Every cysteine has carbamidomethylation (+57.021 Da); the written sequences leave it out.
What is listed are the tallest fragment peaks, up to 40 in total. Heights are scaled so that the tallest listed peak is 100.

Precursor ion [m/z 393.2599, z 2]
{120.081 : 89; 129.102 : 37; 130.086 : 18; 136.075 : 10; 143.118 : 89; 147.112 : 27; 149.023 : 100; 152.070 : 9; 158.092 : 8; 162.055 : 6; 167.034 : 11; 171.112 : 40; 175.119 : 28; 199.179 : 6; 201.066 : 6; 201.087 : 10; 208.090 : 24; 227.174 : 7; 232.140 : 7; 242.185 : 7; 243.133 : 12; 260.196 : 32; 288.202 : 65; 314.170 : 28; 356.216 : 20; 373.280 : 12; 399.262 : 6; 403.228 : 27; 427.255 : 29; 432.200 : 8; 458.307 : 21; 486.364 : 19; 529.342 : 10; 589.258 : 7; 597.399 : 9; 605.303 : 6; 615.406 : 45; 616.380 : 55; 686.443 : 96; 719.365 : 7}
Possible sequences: {"VAELLIK": "firm, 99%"}
Mods: none | Chemical formula: C37H68N8O10 | Monoisotopic mass: 784.5058 Da | Precursor error: -0.8 ppm | Share of listed intensity explained: 48% | Cleavages seen: 6 of 6 | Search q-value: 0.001 | Neutral mass: 784.505 Da | Order not fixed by the main ion series: none
What each peak is: {"686.443": "y6", "143.118": "a2", "615.406": "y5", "171.112": "b2", "129.102": "y1-18", "260.196": "y2", "427.255": "internal-AELL", "314.170": "internal-AEL", "147.112": "y1", "356.216": "internal-ELL", "486.364": "y4", "130.086": "y1-17", "373.280": "y3", "597.399": "y5-18", "242.185": "y2-18"}

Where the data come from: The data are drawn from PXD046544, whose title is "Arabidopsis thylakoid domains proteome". Sample species: Arabidopsis thaliana. The protease here was trypsin. The mass spectrometer used was Q Exactive, with HCD as the fragmentation method.